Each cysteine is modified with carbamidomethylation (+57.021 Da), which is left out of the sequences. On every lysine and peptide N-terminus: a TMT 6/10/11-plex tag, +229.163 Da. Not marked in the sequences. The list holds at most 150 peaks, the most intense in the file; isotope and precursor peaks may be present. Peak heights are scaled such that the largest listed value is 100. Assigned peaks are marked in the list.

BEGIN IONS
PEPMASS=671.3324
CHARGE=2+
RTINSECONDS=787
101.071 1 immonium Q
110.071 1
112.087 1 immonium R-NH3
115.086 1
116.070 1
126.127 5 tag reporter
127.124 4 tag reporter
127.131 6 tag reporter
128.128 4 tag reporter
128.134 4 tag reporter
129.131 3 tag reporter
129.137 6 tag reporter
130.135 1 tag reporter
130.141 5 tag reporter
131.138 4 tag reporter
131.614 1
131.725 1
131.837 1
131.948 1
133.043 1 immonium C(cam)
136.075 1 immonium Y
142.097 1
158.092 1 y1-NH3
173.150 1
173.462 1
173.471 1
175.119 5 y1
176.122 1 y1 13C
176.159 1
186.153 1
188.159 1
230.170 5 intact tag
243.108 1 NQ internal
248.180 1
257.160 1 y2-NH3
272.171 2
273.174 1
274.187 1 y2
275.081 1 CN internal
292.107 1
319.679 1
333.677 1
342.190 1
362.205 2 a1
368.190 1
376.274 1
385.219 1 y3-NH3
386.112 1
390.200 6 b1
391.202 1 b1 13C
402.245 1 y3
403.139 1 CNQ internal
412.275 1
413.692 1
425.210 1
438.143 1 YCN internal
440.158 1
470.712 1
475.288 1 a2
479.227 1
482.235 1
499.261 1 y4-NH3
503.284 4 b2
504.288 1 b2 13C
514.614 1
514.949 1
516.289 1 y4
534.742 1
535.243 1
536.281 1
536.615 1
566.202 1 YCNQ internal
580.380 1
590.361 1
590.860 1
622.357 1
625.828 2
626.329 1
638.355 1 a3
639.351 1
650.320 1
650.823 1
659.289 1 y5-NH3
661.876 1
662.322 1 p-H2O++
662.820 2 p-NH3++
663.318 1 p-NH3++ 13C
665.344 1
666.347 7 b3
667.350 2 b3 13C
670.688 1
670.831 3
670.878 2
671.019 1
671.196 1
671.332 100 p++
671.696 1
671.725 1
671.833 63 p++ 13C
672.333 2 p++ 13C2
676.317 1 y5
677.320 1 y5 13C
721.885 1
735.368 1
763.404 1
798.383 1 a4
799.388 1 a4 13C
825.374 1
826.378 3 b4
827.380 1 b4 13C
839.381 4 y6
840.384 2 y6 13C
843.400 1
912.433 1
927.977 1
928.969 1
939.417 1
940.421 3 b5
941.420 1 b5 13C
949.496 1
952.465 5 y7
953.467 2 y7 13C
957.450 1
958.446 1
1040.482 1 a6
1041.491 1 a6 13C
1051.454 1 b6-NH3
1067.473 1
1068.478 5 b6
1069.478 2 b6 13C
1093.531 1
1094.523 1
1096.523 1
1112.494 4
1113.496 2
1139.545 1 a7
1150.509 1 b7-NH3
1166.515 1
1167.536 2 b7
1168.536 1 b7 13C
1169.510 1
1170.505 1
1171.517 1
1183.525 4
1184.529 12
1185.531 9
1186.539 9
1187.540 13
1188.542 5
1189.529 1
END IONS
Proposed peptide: CIYCNQVR
Certainty: 0.99
Mods: only the fixed ones
Precursor mass error: -2.2 ppm
Bond coverage: 7 of 7
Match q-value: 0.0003
Protein's organism: Chaetomium thermophilum
Precursor neutral mass: 1340.650 Da
Order not shown by the fragments: none

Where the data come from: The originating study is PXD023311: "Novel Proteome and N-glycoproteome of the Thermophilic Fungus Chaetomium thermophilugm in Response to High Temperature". Material from Thermochaetoides thermophila was analysed. Sample conditions: strain: CGMCC 3.17990; material: mycelium; medium: CCM medium; time: 3 days growth; temperature: 30, 50 and 55 °C mixed in one TMT set; fraction: 1. Digestion enzyme: trypsin. Acquisition details: instrument Q Exactive Plus, fragmentation HCD.